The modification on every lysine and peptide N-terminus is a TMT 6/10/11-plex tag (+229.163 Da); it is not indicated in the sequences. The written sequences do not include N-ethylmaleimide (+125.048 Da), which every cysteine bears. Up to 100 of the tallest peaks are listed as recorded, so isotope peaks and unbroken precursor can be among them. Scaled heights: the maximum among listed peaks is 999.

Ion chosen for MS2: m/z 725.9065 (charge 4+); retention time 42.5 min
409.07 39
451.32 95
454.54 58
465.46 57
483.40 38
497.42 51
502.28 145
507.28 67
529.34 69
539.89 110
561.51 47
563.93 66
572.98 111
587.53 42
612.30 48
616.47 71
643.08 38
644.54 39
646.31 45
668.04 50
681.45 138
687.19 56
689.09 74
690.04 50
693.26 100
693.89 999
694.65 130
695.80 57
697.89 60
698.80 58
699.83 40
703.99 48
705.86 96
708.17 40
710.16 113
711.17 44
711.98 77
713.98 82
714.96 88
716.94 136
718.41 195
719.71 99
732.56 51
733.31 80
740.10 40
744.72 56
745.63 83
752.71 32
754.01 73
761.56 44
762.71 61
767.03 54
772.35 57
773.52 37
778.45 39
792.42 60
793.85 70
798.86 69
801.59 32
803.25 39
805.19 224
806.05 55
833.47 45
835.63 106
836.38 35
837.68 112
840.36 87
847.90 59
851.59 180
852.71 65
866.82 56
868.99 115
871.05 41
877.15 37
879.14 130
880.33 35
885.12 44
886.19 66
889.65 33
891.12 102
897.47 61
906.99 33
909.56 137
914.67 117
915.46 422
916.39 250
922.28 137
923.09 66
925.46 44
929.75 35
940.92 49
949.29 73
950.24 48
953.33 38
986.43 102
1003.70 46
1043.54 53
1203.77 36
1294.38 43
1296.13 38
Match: KTQLQSFSQYVENRPEMK (99%)
Chemical formula: C120[13C]12H213N30[15N]3O37S | Calculated mass: 2899.5834 Da | Precursor mass error: +4.6 ppm | Bond coverage: 8 of 17 | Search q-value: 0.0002 | From protein: EH domain-binding protein 1 (Ehbp1, Q69ZW3) | Taxon: Mus musculus | Measured neutral mass: 2899.597 Da | Order not shown by the fragments: T2-L4, F7-Y10, V11-E12, R14-E16, M17-K18
Peaks accounted for: {"502.28": "y6 2+ or y10-H2O 3+", "507.28": "y2", "572.98": "b6 2+", "587.53": "b1", "835.63": "b10 2+", "879.14": "y12 2+", "889.65": "y5", "922.28": "y13 2+", "929.75": "b4", "986.43": "y14 2+ or y6-NH3", "1003.70": "y6"}

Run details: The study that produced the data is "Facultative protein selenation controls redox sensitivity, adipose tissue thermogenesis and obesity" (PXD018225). Source species: Mus musculus. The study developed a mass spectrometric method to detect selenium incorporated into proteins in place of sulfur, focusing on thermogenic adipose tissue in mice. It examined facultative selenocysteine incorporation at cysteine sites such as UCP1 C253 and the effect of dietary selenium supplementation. Protease: trypsin. Precursors were fragmented using CID; instrument: LTQ Orbitrap Velos. Expect fragment mass errors of up to 0.5 m/z.